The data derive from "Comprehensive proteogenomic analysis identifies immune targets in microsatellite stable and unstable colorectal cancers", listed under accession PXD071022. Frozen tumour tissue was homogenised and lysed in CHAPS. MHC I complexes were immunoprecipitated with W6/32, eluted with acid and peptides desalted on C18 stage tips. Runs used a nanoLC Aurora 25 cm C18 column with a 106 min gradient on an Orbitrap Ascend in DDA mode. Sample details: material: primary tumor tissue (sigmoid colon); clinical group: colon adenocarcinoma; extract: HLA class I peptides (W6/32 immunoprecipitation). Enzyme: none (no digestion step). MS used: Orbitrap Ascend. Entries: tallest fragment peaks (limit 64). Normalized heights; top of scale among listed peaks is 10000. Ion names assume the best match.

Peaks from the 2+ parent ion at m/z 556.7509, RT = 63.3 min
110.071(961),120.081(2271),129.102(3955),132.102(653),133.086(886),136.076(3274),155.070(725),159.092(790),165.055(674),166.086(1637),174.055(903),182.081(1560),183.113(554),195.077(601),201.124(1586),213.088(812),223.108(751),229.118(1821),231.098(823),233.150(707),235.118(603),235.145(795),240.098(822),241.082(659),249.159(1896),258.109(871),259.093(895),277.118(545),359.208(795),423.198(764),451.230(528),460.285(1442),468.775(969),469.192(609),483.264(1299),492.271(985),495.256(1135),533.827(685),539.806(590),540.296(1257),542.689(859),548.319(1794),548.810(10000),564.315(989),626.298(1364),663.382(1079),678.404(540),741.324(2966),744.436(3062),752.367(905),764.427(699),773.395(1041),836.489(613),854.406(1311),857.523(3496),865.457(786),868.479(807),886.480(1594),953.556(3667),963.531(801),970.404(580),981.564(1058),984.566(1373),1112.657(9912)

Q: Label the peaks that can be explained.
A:
  166.086 y1 +F
  223.108 y2 +G
  495.256 y5 +KGS
  626.298 y6 +M
  741.324 y7 +D
  854.406 y8 +L
  259.093 b2 +EE
  241.082 b2-H2O
  469.192 b4-H2O
  231.098 a2
  120.081 imm. F

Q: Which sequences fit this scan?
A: EELDMKGSGF
Estimated confidence: very strong
Lower-ranked matches: none in contention

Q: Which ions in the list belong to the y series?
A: y1, y2, y5, y6, y7 and y8.